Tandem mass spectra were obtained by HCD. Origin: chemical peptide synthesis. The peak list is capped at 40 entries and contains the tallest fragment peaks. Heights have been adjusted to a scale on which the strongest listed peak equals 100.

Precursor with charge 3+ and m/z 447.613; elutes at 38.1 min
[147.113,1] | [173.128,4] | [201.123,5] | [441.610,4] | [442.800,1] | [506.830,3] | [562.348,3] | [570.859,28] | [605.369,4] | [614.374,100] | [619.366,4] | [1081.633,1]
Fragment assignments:
147.113 → y1 +K
442.800 → y7++
506.830 → y8++ +Q
570.859 → y9++ +Q
614.374 → y10++ +S
201.123 → b2 +IS
1081.633 → b9
562.348 → y9-NH3++
605.369 → y10-H2O++
173.128 → a2
441.610 → precursor-H2O+++
Candidate: ISQQIRLELLK
Estimated probability: 99%
Elemental formula: C60H109N17O17
Calculated mass: 1339.8187 Da
Order not fixed by the main ion series: I5-L9